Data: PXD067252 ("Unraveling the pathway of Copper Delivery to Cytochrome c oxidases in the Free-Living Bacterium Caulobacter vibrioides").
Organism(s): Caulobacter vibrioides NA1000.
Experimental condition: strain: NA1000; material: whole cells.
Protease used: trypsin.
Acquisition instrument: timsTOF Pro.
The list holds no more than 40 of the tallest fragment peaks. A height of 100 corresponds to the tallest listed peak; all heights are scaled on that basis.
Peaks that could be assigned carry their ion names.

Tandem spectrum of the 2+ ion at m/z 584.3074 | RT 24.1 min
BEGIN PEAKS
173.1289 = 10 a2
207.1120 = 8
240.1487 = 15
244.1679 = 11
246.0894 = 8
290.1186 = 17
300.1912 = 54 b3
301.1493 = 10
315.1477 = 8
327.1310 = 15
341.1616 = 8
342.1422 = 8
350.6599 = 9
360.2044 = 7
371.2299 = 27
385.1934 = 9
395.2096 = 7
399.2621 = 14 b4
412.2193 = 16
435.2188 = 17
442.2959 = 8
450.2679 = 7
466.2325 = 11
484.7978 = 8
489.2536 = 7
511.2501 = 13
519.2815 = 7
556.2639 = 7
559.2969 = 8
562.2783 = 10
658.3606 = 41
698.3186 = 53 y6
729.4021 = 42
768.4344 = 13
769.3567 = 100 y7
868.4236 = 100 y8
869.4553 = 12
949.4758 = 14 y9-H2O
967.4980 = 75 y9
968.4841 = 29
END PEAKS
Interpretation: SIVVADSHSPR (prob. 70%)